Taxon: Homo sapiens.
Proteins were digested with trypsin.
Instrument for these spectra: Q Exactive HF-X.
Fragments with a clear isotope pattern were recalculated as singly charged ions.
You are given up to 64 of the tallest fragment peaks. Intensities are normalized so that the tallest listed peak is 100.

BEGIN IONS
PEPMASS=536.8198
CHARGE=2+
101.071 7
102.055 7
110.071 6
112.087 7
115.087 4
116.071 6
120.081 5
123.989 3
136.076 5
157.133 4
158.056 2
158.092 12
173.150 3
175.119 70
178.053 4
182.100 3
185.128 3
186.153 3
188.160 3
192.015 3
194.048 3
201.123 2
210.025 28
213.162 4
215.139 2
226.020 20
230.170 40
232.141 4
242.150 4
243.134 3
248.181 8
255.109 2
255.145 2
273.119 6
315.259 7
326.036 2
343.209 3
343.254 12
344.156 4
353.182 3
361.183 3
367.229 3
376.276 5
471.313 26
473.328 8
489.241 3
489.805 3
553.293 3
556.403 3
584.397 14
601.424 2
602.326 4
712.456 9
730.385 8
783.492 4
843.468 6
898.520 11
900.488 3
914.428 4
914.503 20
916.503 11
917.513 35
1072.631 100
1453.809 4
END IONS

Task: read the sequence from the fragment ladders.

The precursor, m/z 536.8198 with charge state 2+, has neutral mass 1071.625 Da.

y-ion series, C-terminus onward, starting at 19.018 (water plus a proton):
y1 175.119: +156.101 = R
y? 361.183: +186.064 = possibly W, or A + D, or E + G
y? 489.241: +128.058 = Q
y? 602.326: +113.085 = L/I
y? 730.385: +128.059 = Q
Whole peptide (MH+) minus the last y ion: 342.25 = L/I with the terminal +229.16

From the N-terminus, the b series, with one proton (1.007) as its origin:
b1 343.254: +342.247 = L/I with the terminal +229.16
b2 471.313: +128.059 = Q
b3 584.397: +113.084 = L/I
b4 712.456: +128.059 = Q
b5 783.492: +71.036 = A
b6 898.520: +115.028 = D
From the final b ion to the whole peptide (MH+ minus water): 156.10 = R

Match: [TMT6plex]-LQLQADR, calculated mass 1071.624 Da. These steps cannot tell L from I.

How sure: 0.99
Annotated peaks:
101.071 immonium Q
112.087 immonium R-17
158.092 y1-17
175.119 y1
230.170 cleaved tag
273.119 y2-17
315.259 a1
343.254 b1
344.156 y3-17
361.183 y3
471.313 b2
489.241 y4
556.403 a3
584.397 b3
602.326 y5
712.456 b4
730.385 y6
783.492 b5
898.520 b6
1072.631 prec